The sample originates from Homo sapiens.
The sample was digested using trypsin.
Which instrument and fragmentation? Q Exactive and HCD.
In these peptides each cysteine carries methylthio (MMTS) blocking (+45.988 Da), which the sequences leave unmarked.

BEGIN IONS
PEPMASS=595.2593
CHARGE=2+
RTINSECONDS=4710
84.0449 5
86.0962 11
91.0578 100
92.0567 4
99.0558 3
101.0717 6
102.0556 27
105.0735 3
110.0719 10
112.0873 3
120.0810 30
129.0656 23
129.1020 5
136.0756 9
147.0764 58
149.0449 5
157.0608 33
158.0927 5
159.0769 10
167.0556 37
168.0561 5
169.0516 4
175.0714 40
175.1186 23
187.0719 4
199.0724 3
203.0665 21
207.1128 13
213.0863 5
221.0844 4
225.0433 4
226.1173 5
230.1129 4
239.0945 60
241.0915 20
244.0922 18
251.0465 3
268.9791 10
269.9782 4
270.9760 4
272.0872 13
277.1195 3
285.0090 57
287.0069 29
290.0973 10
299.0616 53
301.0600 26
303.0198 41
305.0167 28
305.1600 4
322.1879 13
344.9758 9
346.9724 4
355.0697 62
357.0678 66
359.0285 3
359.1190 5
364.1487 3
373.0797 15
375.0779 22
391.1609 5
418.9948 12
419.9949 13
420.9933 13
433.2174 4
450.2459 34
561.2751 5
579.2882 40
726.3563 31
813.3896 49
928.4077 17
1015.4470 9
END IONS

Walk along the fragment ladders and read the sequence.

The precursor ion (m/z 595.2593, charge 2+) has a neutral mass of 1188.504 Da.

y series, reading in from the C-terminus, initial value water plus a proton (19.018):
y1 175.1186: +156.1008 = R
y2 322.1879: +147.0693 = F
y3 450.2459: +128.0580 = Q
y4 579.2882: +129.0423 = E
y5 726.3563: +147.0681 = F
y6 813.3896: +87.0333 = S
y7 928.4077: +115.0181 = D
y8 1015.4470: +87.0393 = S
From the last y ion up to MH+: 174.06 = possibly S + S

Putting the steps together: [174.06]SDSFEQFR. This is not a full sequence.

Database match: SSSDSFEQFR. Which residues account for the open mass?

174.06 = SS (calculated 174.064)
Peptide mass: 1188.505 Da (calculated).

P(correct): 99%
Fragment annotation: 84.0449 -> Imm-E-H2O; 101.0717 -> Imm-Q; 102.0556 -> Imm-E; 112.0873 -> Imm-R-NH3; 120.0810 -> Imm-F; 147.0764 -> a2; 157.0608 -> b2-H2O; 158.0927 -> y1-NH3; 175.0714 -> b2; 175.1186 -> y1; 244.0922 -> b3-H2O; 272.0872 -> int SSD-H2O; 290.0973 -> int SSD; 305.1600 -> y2-NH3; 322.1879 -> y2; 359.1190 -> b4-H2O; 364.1487 -> int SFE; 433.2174 -> y3-NH3; 450.2459 -> y3; 561.2751 -> y4-H2O; 579.2882 -> y4; 726.3563 -> y5; 813.3896 -> y6; 928.4077 -> y7; 1015.4470 -> y8